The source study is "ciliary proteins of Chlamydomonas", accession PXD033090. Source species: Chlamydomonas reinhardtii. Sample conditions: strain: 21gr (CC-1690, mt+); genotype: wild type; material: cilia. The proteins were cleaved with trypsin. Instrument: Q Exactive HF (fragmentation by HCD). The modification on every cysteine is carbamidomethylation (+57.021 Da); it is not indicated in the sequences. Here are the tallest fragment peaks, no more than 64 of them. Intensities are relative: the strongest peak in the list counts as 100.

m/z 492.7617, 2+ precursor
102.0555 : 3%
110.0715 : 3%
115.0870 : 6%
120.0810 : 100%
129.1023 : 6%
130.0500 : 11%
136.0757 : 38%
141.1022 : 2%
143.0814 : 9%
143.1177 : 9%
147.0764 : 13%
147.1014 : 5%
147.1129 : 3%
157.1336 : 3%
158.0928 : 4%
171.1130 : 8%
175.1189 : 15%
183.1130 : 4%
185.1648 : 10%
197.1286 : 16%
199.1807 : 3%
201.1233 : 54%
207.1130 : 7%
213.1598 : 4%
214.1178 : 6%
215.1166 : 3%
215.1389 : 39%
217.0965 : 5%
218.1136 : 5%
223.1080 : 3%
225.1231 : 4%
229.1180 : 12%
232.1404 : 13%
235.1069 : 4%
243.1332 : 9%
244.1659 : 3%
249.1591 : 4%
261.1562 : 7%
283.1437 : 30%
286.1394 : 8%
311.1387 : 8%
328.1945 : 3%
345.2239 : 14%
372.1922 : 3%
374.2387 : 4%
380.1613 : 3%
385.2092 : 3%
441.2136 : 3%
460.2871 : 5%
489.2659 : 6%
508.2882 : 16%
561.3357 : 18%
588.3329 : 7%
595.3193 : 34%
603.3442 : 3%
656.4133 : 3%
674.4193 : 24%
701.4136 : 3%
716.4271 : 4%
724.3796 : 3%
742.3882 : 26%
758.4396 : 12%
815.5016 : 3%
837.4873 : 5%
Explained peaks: 120.0810 -> Imm-F | 215.1389 -> a(2) | 136.0757 -> Imm-Y | 595.3193 -> y(5) | 742.3882 -> y(6) | 508.2882 -> y(4) | 175.1189 -> y(1) | 345.2239 -> y(3) | 232.1404 -> y(2) | 243.1332 -> b(2) | 143.1177 -> IG-28 internal | 171.1130 -> IG internal | 207.1130 -> FS-28 internal | 217.0965 -> FS-18 internal | 225.1231 -> b(2)-18 | 235.1069 -> FS internal | 158.0928 -> y(1)-17 | 102.0555 -> a(1) | 328.1945 -> y(3)-17 | 215.1166 -> y(2)-17 | 724.3796 -> y(6)-18 | 372.1922 -> b(3)-18
Matches:
* ELFSYIGR: high, 99%
Modified residues: none | Monoisotopic mass: 983.5076 Da | Matched intensity: 51% | Bond coverage: 6 of 7 | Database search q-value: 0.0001 | Neutral mass: 983.509 Da | Order not shown by the fragments: E1-L2
Probable co-eluting peptide: FYITTALR/2 at m/z 492.78, with 311.1387 -> b(2) | 460.2871 -> y(4) | 561.3357 -> y(5) | 674.4193 -> y(6) | 837.4873 -> y(7)